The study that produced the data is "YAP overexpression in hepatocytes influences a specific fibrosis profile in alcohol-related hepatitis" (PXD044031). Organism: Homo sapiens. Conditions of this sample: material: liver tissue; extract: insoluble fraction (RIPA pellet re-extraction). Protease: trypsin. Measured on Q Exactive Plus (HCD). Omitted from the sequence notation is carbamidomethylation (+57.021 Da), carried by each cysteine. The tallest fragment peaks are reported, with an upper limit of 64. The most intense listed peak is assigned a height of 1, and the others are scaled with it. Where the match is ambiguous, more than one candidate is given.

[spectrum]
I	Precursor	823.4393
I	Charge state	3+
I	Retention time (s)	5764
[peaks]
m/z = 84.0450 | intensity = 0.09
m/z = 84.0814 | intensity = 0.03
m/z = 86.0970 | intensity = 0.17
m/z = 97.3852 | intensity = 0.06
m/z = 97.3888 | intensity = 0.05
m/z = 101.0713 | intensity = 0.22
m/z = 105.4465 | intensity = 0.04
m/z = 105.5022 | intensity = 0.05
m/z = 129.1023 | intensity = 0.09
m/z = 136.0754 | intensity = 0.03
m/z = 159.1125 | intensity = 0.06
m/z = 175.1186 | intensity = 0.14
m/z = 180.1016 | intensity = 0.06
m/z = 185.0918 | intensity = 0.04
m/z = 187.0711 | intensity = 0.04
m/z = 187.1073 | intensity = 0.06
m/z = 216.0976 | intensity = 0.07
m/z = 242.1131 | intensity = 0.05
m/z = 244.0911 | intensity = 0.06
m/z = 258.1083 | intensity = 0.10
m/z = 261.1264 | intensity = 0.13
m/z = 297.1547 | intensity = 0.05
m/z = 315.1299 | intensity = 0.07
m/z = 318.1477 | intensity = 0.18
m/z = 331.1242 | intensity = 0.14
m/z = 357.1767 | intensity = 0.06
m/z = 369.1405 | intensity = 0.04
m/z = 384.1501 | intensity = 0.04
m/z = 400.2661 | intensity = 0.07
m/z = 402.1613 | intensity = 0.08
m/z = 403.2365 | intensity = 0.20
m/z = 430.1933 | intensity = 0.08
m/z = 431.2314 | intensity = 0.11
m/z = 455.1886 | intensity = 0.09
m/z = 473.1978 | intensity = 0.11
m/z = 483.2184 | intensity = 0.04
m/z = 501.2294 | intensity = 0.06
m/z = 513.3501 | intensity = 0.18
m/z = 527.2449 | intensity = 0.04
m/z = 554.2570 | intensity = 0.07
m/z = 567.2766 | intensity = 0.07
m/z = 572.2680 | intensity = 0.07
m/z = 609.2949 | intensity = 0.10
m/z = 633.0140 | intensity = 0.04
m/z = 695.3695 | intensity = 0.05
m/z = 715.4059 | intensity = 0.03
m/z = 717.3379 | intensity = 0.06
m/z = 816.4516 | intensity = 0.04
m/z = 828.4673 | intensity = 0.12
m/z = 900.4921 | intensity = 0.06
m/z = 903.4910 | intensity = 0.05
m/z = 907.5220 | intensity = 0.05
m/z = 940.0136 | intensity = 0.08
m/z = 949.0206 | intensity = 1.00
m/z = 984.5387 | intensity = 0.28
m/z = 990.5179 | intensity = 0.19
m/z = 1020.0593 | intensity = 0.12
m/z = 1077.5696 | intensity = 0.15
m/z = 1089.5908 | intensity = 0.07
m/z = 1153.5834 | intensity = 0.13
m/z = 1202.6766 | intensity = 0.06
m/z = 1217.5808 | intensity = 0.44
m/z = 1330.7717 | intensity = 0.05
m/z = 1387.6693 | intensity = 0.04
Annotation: 175.12 is y_1 +R | 400.27 is y_3 +PK | 513.35 is y_4 +L | 715.41 is y_6 +SD | 816.45 is y_7 +T | 903.49 is y_8 +S | 990.52 is y_9 +S | 1089.59 is y_10 +V | 1202.68 is y_11 +L | 1330.77 is y_12 +K | 828.47 is y_15(2+) +PLD | 900.49 is y_17(2+) +GS | 949.02 is y_18(2+) +P | 984.54 is y_19(2+) +A | 1020.06 is y_20(2+) +A | 1077.57 is y_21(2+) +D | 187.11 is b_2 +VS | 430.19 is b_4 +QD | 501.23 is b_5 +A | 572.27 is b_6 +A | 940.01 is y_18-H2O(2+) | 297.15 is b_3-H2O | 483.22 is b_5-H2O | 554.26 is b_6-H2O | 159.11 is a_2 | 185.09 is internal-SP | 187.07 is internal-DA | 216.10 is internal-SQ | 242.11 is internal-PGS | 244.09 is internal-QD | 258.11 is internal-DAA | 315.13 is internal-QDA | 331.12 is internal-SQD | 402.16 is internal-SQDA | 567.28 is internal-PGSPLD | 84.05 is Imm-Q-NH3 | 84.08 is Imm-K-NH3 | 86.10 is Imm-L/I | 101.07 is Imm-Q
Plausible peptides:
1. VSQDAAPGSPLDKLVSSTSDLPKR (prob. 99%)
Theoretical neutral mass: 2467.2918 Da; Explained intensity: 66%; Taxon: Homo sapiens; Observed mass: 2467.296 Da